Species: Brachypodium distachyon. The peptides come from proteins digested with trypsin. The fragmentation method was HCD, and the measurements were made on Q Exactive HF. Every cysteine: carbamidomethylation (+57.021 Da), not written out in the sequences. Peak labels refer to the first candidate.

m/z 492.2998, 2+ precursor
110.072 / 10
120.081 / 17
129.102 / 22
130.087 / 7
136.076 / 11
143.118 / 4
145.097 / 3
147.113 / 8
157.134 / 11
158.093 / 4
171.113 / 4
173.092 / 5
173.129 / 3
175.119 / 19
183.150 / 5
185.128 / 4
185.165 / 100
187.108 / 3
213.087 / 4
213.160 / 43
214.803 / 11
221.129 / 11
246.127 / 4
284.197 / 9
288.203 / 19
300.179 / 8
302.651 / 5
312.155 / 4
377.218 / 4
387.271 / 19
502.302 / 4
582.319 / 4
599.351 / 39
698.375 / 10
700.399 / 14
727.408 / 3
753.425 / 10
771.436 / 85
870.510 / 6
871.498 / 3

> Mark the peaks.
175.12 y1 +R; 288.20 y2 +L; 387.27 y3 +V; 502.30 y4 +D; 599.35 y5 +P; 300.18 y5²⁺; 700.40 y6 +T; 771.44 y7 +A; 870.51 y8 +V; 213.16 b2 +LV; 284.20 b3 +A; 158.09 y1-NH3; 582.32 y5-NH3; 753.43 y7-H2O; 377.22 y7-H2O²⁺; 185.17 a2; 143.12 internal VA-CO; 145.10 internal AT-CO; 171.11 internal VA; 173.09 internal AT; 213.09 internal PD; 312.16 internal PDV

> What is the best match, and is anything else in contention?
LVATPDVLR
Probability correct: 99%

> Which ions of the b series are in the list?
b2 and b3.

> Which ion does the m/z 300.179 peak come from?
The m/z 300.179 peak is y5²⁺, meaning the last 5 residues (PDVLR), charge 2+.

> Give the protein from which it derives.
Beta-glucosidase (LOC100845030, A0A0Q3GQG2), residues 105 to 113.

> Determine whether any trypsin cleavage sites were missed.
Missed sites: 0.